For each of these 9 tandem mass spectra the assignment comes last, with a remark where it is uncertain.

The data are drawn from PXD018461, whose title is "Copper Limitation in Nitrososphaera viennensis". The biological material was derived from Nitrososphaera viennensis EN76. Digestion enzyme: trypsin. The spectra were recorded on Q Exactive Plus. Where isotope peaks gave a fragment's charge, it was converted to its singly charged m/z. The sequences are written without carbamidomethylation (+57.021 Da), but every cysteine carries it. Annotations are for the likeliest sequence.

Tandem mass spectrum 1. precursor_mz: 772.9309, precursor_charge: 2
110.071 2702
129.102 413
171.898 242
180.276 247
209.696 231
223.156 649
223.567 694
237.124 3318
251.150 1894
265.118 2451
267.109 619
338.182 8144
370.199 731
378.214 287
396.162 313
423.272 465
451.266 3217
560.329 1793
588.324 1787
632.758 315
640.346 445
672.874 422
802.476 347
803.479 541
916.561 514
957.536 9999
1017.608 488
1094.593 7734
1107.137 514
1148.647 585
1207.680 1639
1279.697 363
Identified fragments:
957.536  y9
338.182  b3
1094.593  y10
451.266  b4
110.071  immonium H
251.150  int HI
560.329  a5
588.324  b5
1207.680  y11
223.156  int HI-CO
423.272  a4
672.874  y12(2+)
Potential peptides:
#1 TVHIHPALSEVVSR (prob. 90%)
Calculated monoisotopic mass: 1543.8471 Da
Intensity explained: 75%
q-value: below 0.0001
From protein: Putative dihydrolipoamide dehydrogenase (NVIE_008480, A0A060HPC7)
Taxon: Nitrososphaera viennensis

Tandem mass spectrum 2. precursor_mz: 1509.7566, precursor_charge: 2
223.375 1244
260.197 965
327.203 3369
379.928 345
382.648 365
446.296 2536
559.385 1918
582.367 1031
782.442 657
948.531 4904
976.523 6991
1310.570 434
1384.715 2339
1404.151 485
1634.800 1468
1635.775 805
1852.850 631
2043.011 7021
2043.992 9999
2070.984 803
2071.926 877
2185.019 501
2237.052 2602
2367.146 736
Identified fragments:
2043.011  y18
976.523  b10
948.531  a10
327.203  b3
2237.052  y20
446.296  y4
1384.715  y12
559.385  y5
1634.800  b16
582.367  b6
260.197  y2
2070.984  b20
782.442  b8
1852.850  b18
2185.019  b21
Potential peptides:
#1 LVNLAAAEGHPSEVMDMSFANQFLSVLK (prob. 90%)
Calculated monoisotopic mass: 3017.4991 Da
Intensity explained: 71%
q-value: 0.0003
From protein: Adenosylhomocysteinase (ahcY1, A0A060HIF9)
Taxon: Nitrososphaera viennensis

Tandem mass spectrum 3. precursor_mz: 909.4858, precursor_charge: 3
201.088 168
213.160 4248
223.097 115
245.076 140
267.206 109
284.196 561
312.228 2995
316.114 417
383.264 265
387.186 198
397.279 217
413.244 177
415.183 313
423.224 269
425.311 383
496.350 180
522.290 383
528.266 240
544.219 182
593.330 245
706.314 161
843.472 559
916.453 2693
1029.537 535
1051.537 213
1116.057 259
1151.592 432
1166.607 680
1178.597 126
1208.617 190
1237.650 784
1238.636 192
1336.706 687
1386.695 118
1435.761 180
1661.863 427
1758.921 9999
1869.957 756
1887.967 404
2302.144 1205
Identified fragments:
1758.921  y15
213.160  b2
312.228  b3
916.453  y7
2302.144  y20
1237.650  y10
1869.957  y16-H2O
1336.706  y11
1166.607  y9
284.196  int VIA
1029.537  y8
1151.592  y20(2+)
1661.863  y14
316.114  int AED
1887.967  y16
425.311  b4
522.290  int PPEVV
415.183  int AEDV
423.224  int VEPP
383.264  int VVIA
1116.057  y19(2+)
593.330  int PPEVVA
1051.537  y18(2+)
496.350  b5
1435.761  y12
201.088  int AE
706.314  y5
245.076  int ED
Potential peptides:
#1 LVVIAEDVEPPEVVAHLPILCEER (prob. 99%)
Calculated monoisotopic mass: 2725.4361 Da
Intensity explained: 93%
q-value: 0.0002
From protein: Large ribosomal subunit protein eL8 (rpl7ae, A0A060HL12)
Taxon: Nitrososphaera viennensis

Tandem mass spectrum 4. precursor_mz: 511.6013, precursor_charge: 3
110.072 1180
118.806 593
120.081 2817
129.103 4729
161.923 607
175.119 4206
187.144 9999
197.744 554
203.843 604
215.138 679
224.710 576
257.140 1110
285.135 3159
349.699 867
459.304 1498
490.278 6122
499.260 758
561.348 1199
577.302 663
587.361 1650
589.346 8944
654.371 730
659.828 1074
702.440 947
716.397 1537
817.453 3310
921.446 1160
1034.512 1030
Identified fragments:
187.144  a2
490.278  b9-H2O(2+)
175.119  y1
285.135  int FH
120.081  immonium F
110.072  immonium H
921.446  y8
257.140  int FH-CO
659.828  y11(2+)
1034.512  y9
499.260  b4
215.138  b2
577.302  y10-H2O(2+)
Potential peptides:
#1 TIFHIAEKGETMR (prob. 90%)
Calculated monoisotopic mass: 1531.7817 Da
Intensity explained: 55%
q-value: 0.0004
From protein: AAA family ATPase, CDC48 subfamily protein (cdc48-6, A0A060HU21)
Taxon: Nitrososphaera viennensis

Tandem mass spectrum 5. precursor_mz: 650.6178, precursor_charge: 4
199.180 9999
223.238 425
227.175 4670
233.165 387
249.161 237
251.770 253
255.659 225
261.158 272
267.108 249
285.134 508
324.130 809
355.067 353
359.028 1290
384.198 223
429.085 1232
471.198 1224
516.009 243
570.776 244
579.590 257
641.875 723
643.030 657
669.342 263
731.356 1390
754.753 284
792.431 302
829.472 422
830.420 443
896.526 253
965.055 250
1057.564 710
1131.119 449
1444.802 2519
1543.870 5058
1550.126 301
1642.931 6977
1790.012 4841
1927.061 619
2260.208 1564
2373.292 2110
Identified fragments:
199.180  a2
1642.931  y15
1543.870  y14
1790.012  y16
227.175  b2
1444.802  y13
2373.292  y21
2260.208  y20
471.198  int FGEH
324.130  int GEH
643.030  y17(3+)
1927.061  y17
285.134  int HF
829.472  y22(3+)
233.165  int LF-CO
792.431  b7-H2O
261.158  int LF
267.108  int EH
Potential peptides:
#1 IILFGEHFVVYGNPAILASINRR (prob. 90%)
Calculated monoisotopic mass: 2598.4435 Da
Intensity explained: 81%
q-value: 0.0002
From protein: Mevalonate kinase (mvk, A0A060HIS7)
Taxon: Nitrososphaera viennensis

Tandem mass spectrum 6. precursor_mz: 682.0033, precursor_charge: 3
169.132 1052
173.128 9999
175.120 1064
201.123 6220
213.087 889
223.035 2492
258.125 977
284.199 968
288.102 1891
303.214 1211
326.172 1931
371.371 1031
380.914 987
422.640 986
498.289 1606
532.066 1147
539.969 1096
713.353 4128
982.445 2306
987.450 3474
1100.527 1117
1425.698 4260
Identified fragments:
173.128  a2
201.123  b2
1425.698  y12
713.353  y12(2+)
987.450  y8
326.172  int PDL
1100.527  y9
213.087  int PD
Potential peptides:
#1 ISMSLSPDLLSEFDKSM(+15.99)K (prob. 60%)

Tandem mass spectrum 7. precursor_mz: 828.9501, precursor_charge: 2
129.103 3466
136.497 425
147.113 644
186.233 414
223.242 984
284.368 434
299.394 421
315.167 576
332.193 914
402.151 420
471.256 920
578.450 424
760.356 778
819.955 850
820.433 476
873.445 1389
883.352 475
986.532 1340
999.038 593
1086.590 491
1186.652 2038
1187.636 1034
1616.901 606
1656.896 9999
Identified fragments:
1656.896  precursor
129.103  y1-H2O
1186.652  y11
873.445  y8
986.532  y9
471.256  b5
332.193  y3
819.955  precursor-H2O(2+)
760.356  y7
147.113  y1
315.167  b3
820.433  precursor-NH3(2+)
Potential peptides:
#1 KGEGVTVLLENNAGQK (prob. 90%)
Calculated monoisotopic mass: 1655.8842 Da
Intensity explained: 78%
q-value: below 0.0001
From protein: Probable endonuclease 4 (nfo, A0A060HHG5)
Taxon: Nitrososphaera viennensis

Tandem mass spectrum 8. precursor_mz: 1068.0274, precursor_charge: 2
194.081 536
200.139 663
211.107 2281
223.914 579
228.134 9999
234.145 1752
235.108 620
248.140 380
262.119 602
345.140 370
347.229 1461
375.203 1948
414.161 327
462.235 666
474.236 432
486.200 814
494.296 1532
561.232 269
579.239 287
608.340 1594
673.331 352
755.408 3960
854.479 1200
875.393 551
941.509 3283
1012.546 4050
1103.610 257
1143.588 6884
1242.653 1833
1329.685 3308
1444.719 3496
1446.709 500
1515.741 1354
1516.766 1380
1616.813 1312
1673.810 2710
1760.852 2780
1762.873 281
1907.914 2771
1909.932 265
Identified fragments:
228.134  b2
1143.588  y10
1012.546  y9
755.408  y6
1444.719  y13
1329.685  y12
941.509  y8
1760.852  y17
1907.914  y18
1673.810  y16
211.107  b2-NH3
375.203  b3
1242.653  y11
234.145  y2
608.340  y5
494.296  y4
347.229  y3
1515.741  y14
1616.813  y15
854.479  y7
462.235  b4
200.139  a2
235.108  int FS
262.119  int FN
875.393  b9-H2O
345.140  int GTAD
673.331  b7-H2O
Potential peptides:
#1 VQFSGTADSVMASVFNFLSK (prob. 99%)
Calculated monoisotopic mass: 2134.0405 Da
Intensity explained: 91%
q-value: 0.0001
From protein: Uncharacterized protein (NVIE_013300, A0A060HQW8)
Taxon: Nitrososphaera viennensis

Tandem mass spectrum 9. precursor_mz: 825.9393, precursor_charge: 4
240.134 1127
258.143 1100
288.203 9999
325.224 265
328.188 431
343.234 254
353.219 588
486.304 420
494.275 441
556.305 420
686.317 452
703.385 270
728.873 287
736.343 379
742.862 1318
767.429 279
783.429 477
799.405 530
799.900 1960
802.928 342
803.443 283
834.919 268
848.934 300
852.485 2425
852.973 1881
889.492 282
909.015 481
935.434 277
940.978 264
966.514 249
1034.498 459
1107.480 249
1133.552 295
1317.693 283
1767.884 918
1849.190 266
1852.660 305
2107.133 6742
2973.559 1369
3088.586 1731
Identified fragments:
288.203  y2
852.485  y15(2+)
3088.586  y27
2973.559  y26
742.862  b13(2+)
1767.884  b16
799.405  b14(2+)
909.015  y16(2+)
686.317  b12(2+)
328.188  b3
802.928  y14(2+)
848.934  b15(2+)
767.429  y13(2+)
940.978  b17(2+)
Potential peptides:
#1 VLDGHDVYRSDNLIVALVVVESQYGRDLR (prob. 90%)
Calculated monoisotopic mass: 3299.7262 Da
Intensity explained: 51%
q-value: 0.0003
From protein: Uncharacterized protein (NVIE_020700, A0A060HME5)
Taxon: Nitrososphaera viennensis